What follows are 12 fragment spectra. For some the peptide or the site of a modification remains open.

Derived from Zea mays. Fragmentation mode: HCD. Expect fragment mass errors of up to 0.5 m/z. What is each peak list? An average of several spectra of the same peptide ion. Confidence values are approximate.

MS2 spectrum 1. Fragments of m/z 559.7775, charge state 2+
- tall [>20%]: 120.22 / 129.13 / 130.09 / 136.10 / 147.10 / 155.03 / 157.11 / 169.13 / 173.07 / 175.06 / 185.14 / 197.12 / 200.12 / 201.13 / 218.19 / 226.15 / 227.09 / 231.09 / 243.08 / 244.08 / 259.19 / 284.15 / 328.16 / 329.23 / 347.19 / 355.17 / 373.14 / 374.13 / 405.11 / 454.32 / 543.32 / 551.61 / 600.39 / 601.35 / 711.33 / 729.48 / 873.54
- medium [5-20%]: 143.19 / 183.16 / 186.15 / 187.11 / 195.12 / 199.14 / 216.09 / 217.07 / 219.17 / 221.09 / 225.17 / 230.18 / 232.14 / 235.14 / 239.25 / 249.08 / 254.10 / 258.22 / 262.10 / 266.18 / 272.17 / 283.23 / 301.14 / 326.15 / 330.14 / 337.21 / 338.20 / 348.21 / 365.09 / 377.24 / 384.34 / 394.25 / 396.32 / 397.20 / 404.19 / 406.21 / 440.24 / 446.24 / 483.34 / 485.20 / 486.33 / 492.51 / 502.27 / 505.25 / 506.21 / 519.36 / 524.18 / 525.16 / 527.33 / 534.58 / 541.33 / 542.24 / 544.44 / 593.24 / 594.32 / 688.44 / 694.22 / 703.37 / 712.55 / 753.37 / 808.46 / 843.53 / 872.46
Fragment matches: y1 147.10; y2 218.19; y3 347.19; y4 446.24; y5 543.32; y6 600.39; y7 729.48; y8 843.53; b4 519.36; y1-H2O 129.13; y2-H2O 200.12; b2-H2O 258.22; b2-NH3 259.19; b3-NH3 373.14; b4-NH3 502.27; imm. F 120.22; y5 M+1 544.44; y6 M+1 601.35
Potential peptides:
#1 QFNEGPVEAK: very high, 99%

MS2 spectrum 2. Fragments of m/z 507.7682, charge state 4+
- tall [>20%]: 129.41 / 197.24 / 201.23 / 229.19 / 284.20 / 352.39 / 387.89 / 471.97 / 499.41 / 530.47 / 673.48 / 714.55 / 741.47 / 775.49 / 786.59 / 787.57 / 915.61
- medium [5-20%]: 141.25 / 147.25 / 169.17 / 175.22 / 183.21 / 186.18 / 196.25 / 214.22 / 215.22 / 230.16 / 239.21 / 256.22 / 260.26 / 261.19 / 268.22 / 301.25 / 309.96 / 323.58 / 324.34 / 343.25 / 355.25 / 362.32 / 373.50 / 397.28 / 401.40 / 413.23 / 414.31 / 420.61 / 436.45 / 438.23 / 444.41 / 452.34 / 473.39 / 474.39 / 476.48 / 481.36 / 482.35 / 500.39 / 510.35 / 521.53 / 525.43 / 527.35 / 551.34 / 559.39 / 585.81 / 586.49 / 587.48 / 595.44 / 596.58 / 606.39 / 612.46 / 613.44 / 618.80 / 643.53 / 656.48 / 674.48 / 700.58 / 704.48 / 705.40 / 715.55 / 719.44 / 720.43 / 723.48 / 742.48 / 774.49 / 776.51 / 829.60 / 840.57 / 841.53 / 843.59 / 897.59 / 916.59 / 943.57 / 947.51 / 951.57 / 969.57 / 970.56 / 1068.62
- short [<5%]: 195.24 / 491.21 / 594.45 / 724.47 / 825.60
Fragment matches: y1 147.25; y3 362.32; y5 612.46; y6 741.47; y7 840.57; y8 969.57; y9 1068.62; b3 355.25; b5 527.35; b11^2 530.47; y5-H2O 594.45; y6-H2O 723.48; y8-H2O 951.57; b4-H2O 452.34; b5-NH3 510.35; b7-NH3 704.48; b8-H2O 774.49; b8-NH3 775.49; b10-H2O^2 471.97; b11-H2O^2 521.53; a2 214.22; y4 or a5 499.41; y5 M+1 613.44; b8-NH3 M+1 776.51; y7 M+1 841.53; y8 M+1 970.56
Potential peptides:
#1 QILDGHGAPAVEVELHTNK: very high, 99%

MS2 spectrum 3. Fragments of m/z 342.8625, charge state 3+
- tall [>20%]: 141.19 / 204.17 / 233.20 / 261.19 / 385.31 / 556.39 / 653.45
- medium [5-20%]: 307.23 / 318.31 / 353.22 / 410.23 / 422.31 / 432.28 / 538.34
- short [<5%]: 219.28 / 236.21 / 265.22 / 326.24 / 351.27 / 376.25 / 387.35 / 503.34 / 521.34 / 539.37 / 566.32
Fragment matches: y2 204.17; y6 556.39; y7 653.45; b2 261.19; b4^2 236.21; y4-H2O 410.23; y6-H2O 538.34; y7-H2O^2 318.31; a2 233.20; y6-H2O M+1 539.37
Potential peptides:
#1 LFLPAGSHGK: high, 90%

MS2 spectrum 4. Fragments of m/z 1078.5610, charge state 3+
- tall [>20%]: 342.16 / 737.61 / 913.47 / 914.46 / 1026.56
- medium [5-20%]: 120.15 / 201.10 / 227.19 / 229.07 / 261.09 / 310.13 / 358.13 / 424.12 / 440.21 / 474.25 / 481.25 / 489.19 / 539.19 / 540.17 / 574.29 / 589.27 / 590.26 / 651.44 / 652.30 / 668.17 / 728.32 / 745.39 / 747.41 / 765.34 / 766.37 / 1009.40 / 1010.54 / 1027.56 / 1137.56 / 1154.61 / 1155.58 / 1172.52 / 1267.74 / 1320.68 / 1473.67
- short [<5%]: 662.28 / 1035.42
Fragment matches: y4 474.25; y5 589.27; y7 745.39; y9 913.47; y10 1026.56; y11 1154.61; y12 1267.74; b2 227.19; b3 342.16; b6 765.34; y3-NH3 358.13; y7-NH3 728.32; y11-NH3 1137.56; b6-H2O 747.41; b13-H2O 1473.67; a5 574.29; y5 M+1 590.26; b6 M+1 766.37; y9 M+1 914.46; y10 M+1 1027.56; y11 M+1 1155.58
Potential peptides:
#1 LIDIM(ox)YPTAQTIDSLM(ox)QLQLPAGVDVEVK: high, 90%

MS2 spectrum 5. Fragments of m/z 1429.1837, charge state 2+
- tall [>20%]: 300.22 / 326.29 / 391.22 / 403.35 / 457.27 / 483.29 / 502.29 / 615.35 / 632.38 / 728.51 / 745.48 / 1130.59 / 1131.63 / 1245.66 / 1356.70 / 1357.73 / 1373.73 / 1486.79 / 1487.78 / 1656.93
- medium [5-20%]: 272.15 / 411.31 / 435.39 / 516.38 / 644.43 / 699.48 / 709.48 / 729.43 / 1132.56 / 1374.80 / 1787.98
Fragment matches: y9 1130.59; y10 1245.66; y11 1373.73; y12 1486.79; y14 1656.93; y15 1787.98; b6 632.38; b7 745.48; y11-NH3 1356.70; b3-NH3 300.22; b5-NH3 502.29; b6-NH3 615.35; b7-NH3 728.51; b7-NH3 M+1 729.43; y9 M+1 1131.63; y11 M+1 1374.80; y12 M+1 1487.78
Potential peptides:
#1 QTSSDLLPVEMAVLQDGEFTWFTDK: high, 90%

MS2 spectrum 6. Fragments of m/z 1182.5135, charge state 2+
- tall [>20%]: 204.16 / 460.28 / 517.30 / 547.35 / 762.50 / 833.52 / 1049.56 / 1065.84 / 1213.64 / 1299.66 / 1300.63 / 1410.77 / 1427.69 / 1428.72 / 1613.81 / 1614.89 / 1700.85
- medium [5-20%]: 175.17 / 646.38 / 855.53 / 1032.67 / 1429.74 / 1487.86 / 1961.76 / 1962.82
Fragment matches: y1 175.17; y5 547.35; y7 762.50; y8 833.52; y10 1049.56; y12 1299.66; y13 1427.69; y14 1613.81; y15 1700.85; y18 1961.76; y20^2 1065.84; b6 517.30; y10-NH3 1032.67; y13-NH3 1410.77; b7-H2O 646.38; b5 or y4 460.28; y12 M+1 1300.63; y13 M+1 1428.72; y14 M+1 1614.89
Potential peptides:
#1 M(ox)SPAGGFSWQSYSEATNSLDGR: very high, 98%

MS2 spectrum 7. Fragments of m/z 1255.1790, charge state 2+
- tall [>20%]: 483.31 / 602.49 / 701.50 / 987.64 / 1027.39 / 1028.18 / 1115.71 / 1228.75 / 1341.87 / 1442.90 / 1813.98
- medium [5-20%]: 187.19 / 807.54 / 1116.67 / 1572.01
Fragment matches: y6 602.49; y7 701.50; y11 1115.71; y12 1228.75; y13 1341.87; y14 1442.90; y15 1572.01; y18 1813.98; y21^2 1027.39; a2 187.19; y11 M+1 1116.67
Potential peptides:
#1 LTLEPAAGGQQ(deam)TILEADVVLVSAGR: moderate, 65%
#2 LTLEPAAGGQ(deam)QTILEADVVLVSAGR: very low, 25%

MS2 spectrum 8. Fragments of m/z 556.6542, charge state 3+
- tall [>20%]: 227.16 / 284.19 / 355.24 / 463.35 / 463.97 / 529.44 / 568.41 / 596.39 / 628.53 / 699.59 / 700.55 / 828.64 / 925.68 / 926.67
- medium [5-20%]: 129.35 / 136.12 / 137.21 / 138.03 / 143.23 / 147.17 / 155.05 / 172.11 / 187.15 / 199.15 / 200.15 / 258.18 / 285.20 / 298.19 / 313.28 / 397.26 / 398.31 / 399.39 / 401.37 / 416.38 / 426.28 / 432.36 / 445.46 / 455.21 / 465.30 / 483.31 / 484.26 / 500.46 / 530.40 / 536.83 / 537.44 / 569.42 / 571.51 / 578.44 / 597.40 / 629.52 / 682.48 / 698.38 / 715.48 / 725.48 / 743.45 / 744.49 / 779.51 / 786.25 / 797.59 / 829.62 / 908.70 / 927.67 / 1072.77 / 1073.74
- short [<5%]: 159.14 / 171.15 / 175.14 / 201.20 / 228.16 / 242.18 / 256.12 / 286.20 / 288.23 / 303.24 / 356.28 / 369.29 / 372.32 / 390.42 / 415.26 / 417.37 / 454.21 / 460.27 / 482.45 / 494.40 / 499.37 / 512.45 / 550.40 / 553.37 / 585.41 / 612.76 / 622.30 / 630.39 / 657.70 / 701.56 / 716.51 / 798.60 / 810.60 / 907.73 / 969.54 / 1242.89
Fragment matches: y1 147.17; y2 303.24; y3 416.38; y4 529.44; y5 628.53; y6 699.59; y7 828.64; y8 925.68; y8^2 463.35; y9 1072.77; y9^2 536.83; y11 1242.89; b2 155.05; b3 284.19; b4 355.24; b5 426.28; b6 483.31; b7 596.39; b8 743.45; b8^2 372.32; b10 969.54; y3-NH3 399.39; y7-H2O 810.60; b6-H2O 465.30; b7-H2O 578.44; b8-H2O 725.48; a7 568.41; b4 M+1 356.28; y3 M+1 417.37; b6 M+1 484.26; y4 M+1 530.40; b7 M+1 597.40; y5 M+1 629.52; y6 M+1 700.55; b8 M+1 744.49; y7 M+1 829.62; y8 M+1 926.67; y9 M+1 1073.74
Potential peptides:
#1 PGEAAGLFPEAVLLRK: very high, 99%

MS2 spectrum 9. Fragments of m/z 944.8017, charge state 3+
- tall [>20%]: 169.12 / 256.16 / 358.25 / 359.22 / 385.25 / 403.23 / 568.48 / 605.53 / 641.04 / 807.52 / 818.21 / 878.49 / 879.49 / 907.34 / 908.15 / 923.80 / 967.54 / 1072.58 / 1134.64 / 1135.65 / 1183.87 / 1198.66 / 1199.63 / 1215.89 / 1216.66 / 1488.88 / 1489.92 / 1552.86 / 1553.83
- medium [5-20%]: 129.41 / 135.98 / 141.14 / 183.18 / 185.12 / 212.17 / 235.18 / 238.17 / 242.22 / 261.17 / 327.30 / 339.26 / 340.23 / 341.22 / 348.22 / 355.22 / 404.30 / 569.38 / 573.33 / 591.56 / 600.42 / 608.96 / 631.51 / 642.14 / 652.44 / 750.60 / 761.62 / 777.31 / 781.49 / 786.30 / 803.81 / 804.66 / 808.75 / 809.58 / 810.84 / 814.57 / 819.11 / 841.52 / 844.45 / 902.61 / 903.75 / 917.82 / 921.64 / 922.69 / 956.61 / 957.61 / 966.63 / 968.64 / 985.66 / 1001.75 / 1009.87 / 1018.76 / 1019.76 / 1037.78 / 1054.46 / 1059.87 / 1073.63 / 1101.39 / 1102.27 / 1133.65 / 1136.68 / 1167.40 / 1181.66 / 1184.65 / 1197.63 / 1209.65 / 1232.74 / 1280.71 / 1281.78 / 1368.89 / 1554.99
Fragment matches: y2 261.17; y3 358.25; y5 568.48; y7 814.57; y11 1198.66; y15 1552.86; y15^2 777.31; y23^2 1167.40; y24^2 1215.89; b2 169.12; b3 256.16; b4 403.23; b11 1072.58; b12 1209.65; b12^2 605.53; b13^2 641.04; b16^2 761.62; b17^2 818.21; b22^2 1059.87; y3-H2O 340.23; b3-H2O 238.17; b4-H2O 385.25; a2 141.14; a9 844.45; y3 M+1 359.22; b4 M+1 404.30; y5 M+1 569.38; b11 M+1 1073.63; y11 M+1 1199.63; y15 M+1 1553.83
Potential peptides:
#1 PASM(ox)PPSTSSLHAPSGLPSAEVM(ox)PIPNK: very high, 99%

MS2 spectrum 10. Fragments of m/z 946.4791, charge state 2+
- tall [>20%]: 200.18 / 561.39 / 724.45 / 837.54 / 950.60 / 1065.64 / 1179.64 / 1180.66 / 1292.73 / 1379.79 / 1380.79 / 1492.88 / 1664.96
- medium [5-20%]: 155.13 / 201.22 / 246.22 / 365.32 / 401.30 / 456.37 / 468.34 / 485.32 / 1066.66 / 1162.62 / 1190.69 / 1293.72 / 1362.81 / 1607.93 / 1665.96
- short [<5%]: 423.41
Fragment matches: y2 246.22; y6 561.39; y7 724.45; y8 837.54; y9 950.60; y10 1065.64; y11 1179.64; y12 1292.73; y13 1379.79; y14 1492.88; y15 1607.93; y16 1664.96; y11-NH3 1162.62; y13-NH3 1362.81; a2 200.18; a5 485.32; y10 M+1 1066.66; y11 M+1 1180.66; y12 M+1 1293.72; y13 M+1 1380.79; y16 M+1 1665.96
Potential peptides:
#1 NIGDISINDILYGGSNAR: very high, 99%

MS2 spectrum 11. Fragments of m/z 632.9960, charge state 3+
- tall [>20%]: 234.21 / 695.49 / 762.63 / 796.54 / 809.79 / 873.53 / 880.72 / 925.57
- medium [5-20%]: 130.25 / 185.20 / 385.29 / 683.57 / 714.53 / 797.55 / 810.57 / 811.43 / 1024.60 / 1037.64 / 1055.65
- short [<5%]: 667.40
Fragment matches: y2 234.21; y6 695.49; y7 796.54; y8 925.57; y9 1024.60; y13^2 762.63; b7 873.53; y1-NH3 130.25; y7 M+1 797.55
Potential peptides:
#1 M(ox)IIDRVEVETINSFSK: high, 90%

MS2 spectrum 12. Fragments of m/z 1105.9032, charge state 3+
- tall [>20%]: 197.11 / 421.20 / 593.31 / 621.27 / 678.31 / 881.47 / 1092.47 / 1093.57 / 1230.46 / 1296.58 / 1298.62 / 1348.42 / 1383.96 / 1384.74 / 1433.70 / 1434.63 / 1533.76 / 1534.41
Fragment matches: y8 1092.47; y10 1296.58; y11 1433.70; y24^2 1348.42; y25^2 1383.96; y28^2 1533.76; b4 421.20; b6 621.27; b7 678.31; b13-H2O 1230.46; a6 593.31; y8 M+1 1093.57; y11 M+1 1434.63
Potential peptides:
#1 LHVAEAGPEEGSAPVVLLLHGFPDLWYGWR: high, 90%